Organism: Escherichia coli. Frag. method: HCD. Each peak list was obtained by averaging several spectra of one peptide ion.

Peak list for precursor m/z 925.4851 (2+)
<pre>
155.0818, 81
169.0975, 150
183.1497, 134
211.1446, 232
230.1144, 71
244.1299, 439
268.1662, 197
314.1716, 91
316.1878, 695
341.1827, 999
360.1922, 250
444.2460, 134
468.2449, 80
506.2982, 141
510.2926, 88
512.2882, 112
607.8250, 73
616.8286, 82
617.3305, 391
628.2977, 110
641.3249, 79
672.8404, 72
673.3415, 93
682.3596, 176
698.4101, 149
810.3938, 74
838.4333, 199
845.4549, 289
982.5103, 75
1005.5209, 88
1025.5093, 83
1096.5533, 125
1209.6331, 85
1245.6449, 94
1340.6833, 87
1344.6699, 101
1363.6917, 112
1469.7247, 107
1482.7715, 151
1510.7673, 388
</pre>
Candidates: {"APVIEMINHPQNPYVK": 0.99}
Formula: C84H132N22O23S; Theoretical neutral mass: 1848.9556 Da; Bonds covered: 9 of 15; Organism: Escherichia coli; Residues the ladder does not order: A1-P2, P10-N12, P13-K16
Fragment ions:
m/z 169.0975: b2
m/z 268.1662: b3
m/z 360.1922: internal-PYV
m/z 506.2982: y4
m/z 510.2926: b5
m/z 672.8404: b12++
m/z 673.3415: b12++ isotope
m/z 845.4549: y7
m/z 982.5103: y8
m/z 1005.5209: b9
m/z 1096.5533: y9
m/z 1209.6331: y10
m/z 1340.6833: y11
m/z 1344.6699: b12
m/z 1469.7247: y12